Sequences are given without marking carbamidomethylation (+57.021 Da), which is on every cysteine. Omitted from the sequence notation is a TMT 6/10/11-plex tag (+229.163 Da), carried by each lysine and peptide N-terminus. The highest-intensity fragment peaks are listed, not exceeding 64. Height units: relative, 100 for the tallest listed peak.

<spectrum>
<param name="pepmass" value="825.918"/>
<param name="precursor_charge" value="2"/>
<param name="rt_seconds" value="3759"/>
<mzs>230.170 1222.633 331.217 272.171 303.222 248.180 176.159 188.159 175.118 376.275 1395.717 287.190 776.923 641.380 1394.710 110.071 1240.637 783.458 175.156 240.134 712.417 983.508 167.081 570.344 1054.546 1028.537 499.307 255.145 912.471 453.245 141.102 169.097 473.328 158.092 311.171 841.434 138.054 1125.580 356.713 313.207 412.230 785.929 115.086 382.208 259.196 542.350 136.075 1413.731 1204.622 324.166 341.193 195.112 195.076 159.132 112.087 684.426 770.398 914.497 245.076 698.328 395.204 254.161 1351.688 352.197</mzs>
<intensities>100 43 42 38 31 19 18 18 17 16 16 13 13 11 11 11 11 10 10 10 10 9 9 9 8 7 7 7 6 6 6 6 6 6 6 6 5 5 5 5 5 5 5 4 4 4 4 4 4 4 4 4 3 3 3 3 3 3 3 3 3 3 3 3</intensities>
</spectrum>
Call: TPAAAAAMNLAS(ph)PR
Assignment confidence: 0.99
Other possibilities: none found
Mods: phosphorylation on S12; Chemical formula: C64[13C]4H117N19[15N]O23PS; Intensity explained: 66%; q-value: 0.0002; Protein: Serine/arginine repetitive matrix protein 2 (SRRM2, Q9UQ35); Measured neutral mass: 1649.821 Da
Labelled peaks:
ion	m/z
Imm-R-NH3	112.087
int. PA-CO	141.102
y1-NH3	158.092
int. PA	169.097
y1	175.118
cleaved tag	230.170
int. PAA	240.134
y2-H2O	254.161
y2-NH3	255.145
y2	272.171
a1	303.222
int. PAAA	311.171
b1	331.217
y3-H3PO4	341.193
int. PAAAA	382.208
y4-H3PO4	412.230
int. PAAAAA	453.245
b3	499.307
a4	542.350
b4	570.344
b5	641.380
a6	684.426
b6	712.417
y7-H3PO4	770.398
p-H3PO4++	776.923
b7	783.458
y8-H3PO4	841.434
y9-H3PO4	912.471
b8	914.497
y10-H3PO4	983.508
b9	1028.537
y11-H3PO4	1054.546
y12-H3PO4	1125.580
y13-H3PO4	1222.633

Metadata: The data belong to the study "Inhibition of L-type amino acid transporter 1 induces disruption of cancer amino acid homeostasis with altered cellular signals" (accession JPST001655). Biological source: Homo sapiens. Sample conditions: material: biliary tract cancer cells; strain: KKU-213; time: 30 min; extract: Fe(III)-IMAC phosphopeptide enrichment. Protease used: trypsin. The instrument was Q Exactive.